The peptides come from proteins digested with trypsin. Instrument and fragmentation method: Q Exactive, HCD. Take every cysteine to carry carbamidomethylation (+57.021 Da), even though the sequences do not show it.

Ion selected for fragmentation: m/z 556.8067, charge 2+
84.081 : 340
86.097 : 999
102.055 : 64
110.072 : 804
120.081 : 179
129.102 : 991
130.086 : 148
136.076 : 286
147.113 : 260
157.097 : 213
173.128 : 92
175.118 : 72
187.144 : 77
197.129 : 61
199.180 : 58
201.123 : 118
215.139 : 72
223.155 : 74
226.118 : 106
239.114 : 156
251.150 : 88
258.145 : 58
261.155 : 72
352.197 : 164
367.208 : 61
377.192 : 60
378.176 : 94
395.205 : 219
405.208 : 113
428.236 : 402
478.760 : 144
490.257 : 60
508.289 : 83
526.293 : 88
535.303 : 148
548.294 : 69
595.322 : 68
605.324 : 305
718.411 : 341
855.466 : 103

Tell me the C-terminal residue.
The residue is lysine (K).

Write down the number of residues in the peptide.
The peptide has 10 residues.

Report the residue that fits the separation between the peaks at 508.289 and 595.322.
The peaks are 87.033 apart, matching serine (S) with residue mass 87.032.

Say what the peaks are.
147.11,y1 +K
261.16,y2 +N
405.21,y4 +SG
605.32,y6 +SL
718.41,y7 +L
855.47,y8 +H
428.24,y8++
478.76,y9++ +T
157.10,b1 +[Carbamyl]-L
258.15,b2 +T
395.21,b3 +H
508.29,b4 +L
595.32,b5 +S
130.09,y1-NH3
377.19,b3-H2O
129.10,a1
367.21,a3
548.29,prec-NH3++
173.13,int LS-CO
201.12,int LS
223.16,int HL-CO
239.11,int TH
251.15,int HL
352.20,int THL
84.08,immonium K-NH3
86.10,immonium L/I
110.07,immonium H

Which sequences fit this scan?
[Carbamyl]-LTHLSLSGNK (prob. 90%)

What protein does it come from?
Acidic leucine-rich nuclear phosphoprotein 32 family member A (NEMVEDRAFT_v1g104042, A7S469), residues 85 to 94.